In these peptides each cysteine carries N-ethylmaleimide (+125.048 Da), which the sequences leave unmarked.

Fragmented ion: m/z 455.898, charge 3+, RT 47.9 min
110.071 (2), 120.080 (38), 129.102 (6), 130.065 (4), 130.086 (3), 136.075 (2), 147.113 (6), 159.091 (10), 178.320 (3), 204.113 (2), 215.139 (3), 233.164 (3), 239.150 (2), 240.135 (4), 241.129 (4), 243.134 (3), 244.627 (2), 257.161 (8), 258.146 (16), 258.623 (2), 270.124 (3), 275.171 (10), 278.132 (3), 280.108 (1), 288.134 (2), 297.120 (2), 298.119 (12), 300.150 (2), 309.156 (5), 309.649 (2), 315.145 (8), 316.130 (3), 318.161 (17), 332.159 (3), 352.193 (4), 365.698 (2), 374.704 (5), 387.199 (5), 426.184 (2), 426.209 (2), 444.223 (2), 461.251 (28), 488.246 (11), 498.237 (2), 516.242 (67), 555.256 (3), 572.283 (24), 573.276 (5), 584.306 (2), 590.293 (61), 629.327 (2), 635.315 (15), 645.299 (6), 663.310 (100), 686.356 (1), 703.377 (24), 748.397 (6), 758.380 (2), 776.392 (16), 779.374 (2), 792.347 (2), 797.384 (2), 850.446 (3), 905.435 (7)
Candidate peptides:
#1 TREEFLEWQK, probability 0.99
Cleavages seen: 7 of 9
Observed mass: 1364.672 Da
Labelled peaks: 120.080 = immonium F; 129.102 = y1-H2O; 130.086 = y1-NH3; 147.113 = y1; 159.091 = immonium W; 215.139 = internal LE-CO; 241.129 = b2-NH3; 243.134 = internal LE; 257.161 = y2-H2O; 258.146 = y2-NH3; 258.623 = b4^2+; 275.171 = y2; 288.134 = internal EW-CO; 298.119 = internal EW-H2O; 315.145 = internal WQ; 316.130 = internal EW; 332.159 = b5^2+; 352.193 = y5^2+; 387.199 = b3; 444.223 = y3-NH3; 461.251 = y3; 488.246 = a4; 516.242 = b4; 572.283 = y4-H2O; 590.293 = y4; 635.315 = a5; 645.299 = b5-H2O; 663.310 = b5; 686.356 = y5-NH3; 703.377 = y5; 748.397 = a6; 758.380 = b6-H2O; 776.392 = b6; 850.446 = y6; 905.435 = b7

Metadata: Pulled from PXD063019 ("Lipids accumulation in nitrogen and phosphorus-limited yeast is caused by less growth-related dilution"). Species listed for the study: Yarrowia lipolytica and Rhodotorula toruloides. The digestion used trypsin. Note that fragmentation was by HCD.